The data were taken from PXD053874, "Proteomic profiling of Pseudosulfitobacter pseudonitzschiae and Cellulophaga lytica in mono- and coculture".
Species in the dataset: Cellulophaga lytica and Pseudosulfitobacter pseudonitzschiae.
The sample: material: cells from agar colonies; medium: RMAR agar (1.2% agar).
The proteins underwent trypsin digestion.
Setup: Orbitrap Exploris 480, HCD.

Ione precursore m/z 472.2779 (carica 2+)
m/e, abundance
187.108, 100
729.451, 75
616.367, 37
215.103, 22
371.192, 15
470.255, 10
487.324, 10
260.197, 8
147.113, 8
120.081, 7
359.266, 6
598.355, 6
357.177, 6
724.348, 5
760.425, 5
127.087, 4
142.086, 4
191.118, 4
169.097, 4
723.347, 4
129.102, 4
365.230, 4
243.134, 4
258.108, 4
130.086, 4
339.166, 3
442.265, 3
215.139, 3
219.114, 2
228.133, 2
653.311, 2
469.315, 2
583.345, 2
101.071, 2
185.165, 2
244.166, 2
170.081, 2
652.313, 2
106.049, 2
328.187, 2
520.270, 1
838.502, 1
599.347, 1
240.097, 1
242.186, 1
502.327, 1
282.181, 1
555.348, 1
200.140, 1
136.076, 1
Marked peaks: 101.07: imm. Q, 129.10: y1-H2O, 130.09: y1-NH3, 147.11: y1, 187.11: a2, 200.14: int. QV-CO, 215.10: b2, 215.14: int. IE-CO, 228.13: int. QV, 240.10: int. EQ-H2O, 242.19: y2-H2O, 243.13: int. IE, 244.17: y4^2, 258.11: int. EQ, 260.20: y2, 328.19: b3, 339.17: int. EQV-H2O, 357.18: int. EQV, 359.27: y3, 365.23: y6^2, 371.19: int. IEQ, 469.32: y4-H2O, 487.32: y4, 598.36: y5-H2O, 616.37: y5, 729.45: y6
Matches:
* DVIEQVLK (secure, 99%)
Elemental formula: C42H74N10O14
Theoretical neutral mass: 942.5386 Da
Matched intensity: 82%
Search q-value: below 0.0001
Source protein: 3-deoxy-D-manno-octulosonate 8-phosphate phosphatase, YrbI family (Celly_3151, F0RE13)
Location: 154-161
Species: Cellulophaga lytica
Order not shown by the fragments: D1-V2